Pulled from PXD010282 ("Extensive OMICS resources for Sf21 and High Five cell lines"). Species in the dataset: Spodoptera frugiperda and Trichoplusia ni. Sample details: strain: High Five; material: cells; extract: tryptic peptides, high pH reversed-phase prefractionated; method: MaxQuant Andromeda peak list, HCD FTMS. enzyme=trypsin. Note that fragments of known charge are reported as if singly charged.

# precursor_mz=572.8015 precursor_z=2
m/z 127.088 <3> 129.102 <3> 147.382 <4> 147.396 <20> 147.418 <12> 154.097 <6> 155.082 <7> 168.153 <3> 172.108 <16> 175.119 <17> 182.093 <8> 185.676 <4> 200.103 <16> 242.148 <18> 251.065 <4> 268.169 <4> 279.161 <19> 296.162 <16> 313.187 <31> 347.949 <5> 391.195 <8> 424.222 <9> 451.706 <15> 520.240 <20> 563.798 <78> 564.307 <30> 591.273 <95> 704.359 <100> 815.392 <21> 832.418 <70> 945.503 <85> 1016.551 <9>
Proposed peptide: QALQLAESER
Reliability: 99%
Close rivals: none
PTMs: none | Precursor error: +0.0 ppm | Share of listed intensity explained: 82% | Backbone bonds with an ion: 8 of 9 | Protein match: Arginine-hydroxylase NDUFAF5, mitochondrial (LOC113498678, A0A7E5W249) | Location: 206-215 | Organism: Trichoplusia ni | Measured neutral mass: 1143.588 Da | Order not fixed by the main ion series: S8-E9
Peak annotations:
- 175.12: y1
- 391.20: y3
- 520.24: y4
- 591.27: y5
- 704.36: y6
- 832.42: y7
- 945.50: y8
- 1016.55: y9
- 200.10: b2
- 313.19: b3
- 815.39: y7-NH3
- 182.09: b2-H2O
- 296.16: b3-NH3
- 424.22: b4-NH3
- 172.11: a2
- 563.80: p-H2O++
- 242.15: int(LQ)